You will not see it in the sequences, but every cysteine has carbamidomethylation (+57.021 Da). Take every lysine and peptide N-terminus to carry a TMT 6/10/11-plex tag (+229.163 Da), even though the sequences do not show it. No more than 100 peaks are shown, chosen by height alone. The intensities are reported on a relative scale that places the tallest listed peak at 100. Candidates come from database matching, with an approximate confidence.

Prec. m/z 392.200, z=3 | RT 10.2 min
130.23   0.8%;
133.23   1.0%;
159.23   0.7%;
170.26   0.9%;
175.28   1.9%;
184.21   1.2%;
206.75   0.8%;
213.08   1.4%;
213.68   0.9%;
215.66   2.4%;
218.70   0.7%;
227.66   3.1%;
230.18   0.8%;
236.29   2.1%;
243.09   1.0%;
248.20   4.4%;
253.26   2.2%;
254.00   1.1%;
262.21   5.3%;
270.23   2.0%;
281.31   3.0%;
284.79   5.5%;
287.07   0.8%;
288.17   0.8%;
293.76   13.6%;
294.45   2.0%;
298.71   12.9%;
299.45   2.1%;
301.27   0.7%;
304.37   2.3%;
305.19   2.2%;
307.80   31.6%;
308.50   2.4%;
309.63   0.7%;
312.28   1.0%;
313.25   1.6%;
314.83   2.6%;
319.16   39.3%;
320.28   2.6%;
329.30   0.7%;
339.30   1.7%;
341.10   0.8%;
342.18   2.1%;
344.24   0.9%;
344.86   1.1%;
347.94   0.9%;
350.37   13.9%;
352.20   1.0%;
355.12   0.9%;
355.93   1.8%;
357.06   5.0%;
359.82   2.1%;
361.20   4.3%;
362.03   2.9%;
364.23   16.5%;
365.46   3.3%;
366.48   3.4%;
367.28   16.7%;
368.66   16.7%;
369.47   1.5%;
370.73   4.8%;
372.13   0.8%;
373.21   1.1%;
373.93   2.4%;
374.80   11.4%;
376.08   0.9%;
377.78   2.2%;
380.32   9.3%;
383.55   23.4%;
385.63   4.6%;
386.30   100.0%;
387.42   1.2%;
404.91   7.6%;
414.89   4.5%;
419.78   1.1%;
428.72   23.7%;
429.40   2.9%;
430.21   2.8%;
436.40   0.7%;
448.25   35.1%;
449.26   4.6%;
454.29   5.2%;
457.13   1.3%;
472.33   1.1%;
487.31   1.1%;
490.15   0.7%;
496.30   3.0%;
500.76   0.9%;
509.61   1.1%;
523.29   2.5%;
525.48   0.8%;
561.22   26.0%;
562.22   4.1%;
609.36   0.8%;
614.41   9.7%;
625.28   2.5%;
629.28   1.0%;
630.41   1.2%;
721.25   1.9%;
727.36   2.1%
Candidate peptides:
* HSCLEGSR (prob. 0.99)
Modified residues: only the fixed ones
Elemental formula: C44[13C]4H80N15[15N]O16S
Calculated monoisotopic mass: 1173.5763 Da
Matched intensity: 59%
Backbone bonds with an ion: 6 of 7
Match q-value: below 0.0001
Source protein: Nuclear receptor 2C2-associated protein (Nr2c2ap, Q3TV70)
Ion assignments: 262.21 -> y2, 281.31 -> y5²⁺, 298.71 -> b3-H2O²⁺, 307.80 -> b3²⁺, 319.16 -> y3, 361.20 -> y6²⁺, 364.23 -> b4²⁺, 367.28 -> b1, 386.30 -> precursor-H2O³⁺, 428.72 -> b5²⁺, 448.25 -> y4, 449.26 -> y4 iso1, 454.29 -> b2, 561.22 -> y5, 562.22 -> y5 iso1, 614.41 -> b3, 727.36 -> b4

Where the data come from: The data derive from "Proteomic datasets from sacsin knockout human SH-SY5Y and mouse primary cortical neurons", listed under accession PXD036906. The sample derives from Mus musculus. Protein digestion was performed with trypsin. Tandem mass spectra were obtained by CID. Fragments were measured at unit resolution, so match them within 0.5 m/z.